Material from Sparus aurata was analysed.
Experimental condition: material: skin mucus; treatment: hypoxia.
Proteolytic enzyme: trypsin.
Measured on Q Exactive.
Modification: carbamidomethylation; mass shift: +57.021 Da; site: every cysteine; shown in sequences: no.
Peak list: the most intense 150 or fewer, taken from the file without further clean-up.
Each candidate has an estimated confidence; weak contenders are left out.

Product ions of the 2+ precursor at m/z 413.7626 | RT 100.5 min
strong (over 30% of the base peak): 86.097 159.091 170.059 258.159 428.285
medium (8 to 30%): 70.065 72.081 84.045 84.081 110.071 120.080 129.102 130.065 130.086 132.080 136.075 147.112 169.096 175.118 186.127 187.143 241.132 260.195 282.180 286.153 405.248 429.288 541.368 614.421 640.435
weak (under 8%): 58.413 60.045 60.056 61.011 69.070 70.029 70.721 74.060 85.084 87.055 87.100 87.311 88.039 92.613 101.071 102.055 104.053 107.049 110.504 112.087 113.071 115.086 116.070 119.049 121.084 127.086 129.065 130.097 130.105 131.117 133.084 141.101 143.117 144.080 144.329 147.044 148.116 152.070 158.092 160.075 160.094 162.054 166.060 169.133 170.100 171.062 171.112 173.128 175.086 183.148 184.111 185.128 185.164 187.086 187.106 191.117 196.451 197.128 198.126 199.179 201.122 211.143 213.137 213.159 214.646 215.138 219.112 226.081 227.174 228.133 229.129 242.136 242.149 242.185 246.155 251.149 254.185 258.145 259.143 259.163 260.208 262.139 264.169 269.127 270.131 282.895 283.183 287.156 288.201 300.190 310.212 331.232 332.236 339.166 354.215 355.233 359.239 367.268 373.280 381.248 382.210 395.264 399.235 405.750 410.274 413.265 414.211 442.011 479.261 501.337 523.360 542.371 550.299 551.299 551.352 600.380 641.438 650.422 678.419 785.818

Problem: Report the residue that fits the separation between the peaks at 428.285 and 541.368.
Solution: It works out to 113.083, which fits leucine or isoleucine (L/I) (residue mass 113.084).

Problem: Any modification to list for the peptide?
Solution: No modifications to list.

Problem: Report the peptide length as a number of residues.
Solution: It has 7 residues.

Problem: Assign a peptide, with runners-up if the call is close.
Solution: {"WVIPALK": "99%"}

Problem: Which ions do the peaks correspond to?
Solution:
147.112: y1
260.195: y2
331.232: y3
428.285: y4
214.646: y4++
541.368: y5
640.435: y6
286.153: b2
399.235: b3
129.102: y1-H2O
130.086: y1-NH3
242.185: y2-H2O
410.274: y4-H2O
258.159: a2
405.248: p-NH3++
141.101: PA-CO internal
169.096: PA internal
183.148: IP-CO internal
185.128: AL internal
185.164: VI-CO internal
211.143: IP internal
213.159: VI internal
282.180: IPA internal
310.212: VIP internal
381.248: VIPA internal
395.264: IPAL internal
70.065: imm P
72.081: imm V
84.081: imm K-NH3
86.097: imm L/I
159.091: imm W
85.084: imm K-NH3 iso1
87.100: imm L/I iso1
148.116: y1 iso1
160.094: imm W iso1
170.100: PA internal iso1
259.163: a2 iso1
283.183: IPA internal iso1
287.156: b2 iso1
332.236: y3 iso1
405.750: p-NH3++ iso1
429.288: y4 iso1
542.371: y5 iso1
641.438: y6 iso1

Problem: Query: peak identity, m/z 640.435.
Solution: Peak m/z 640.435 -> y6: the last 6 residues (VIPALK), charge 1+.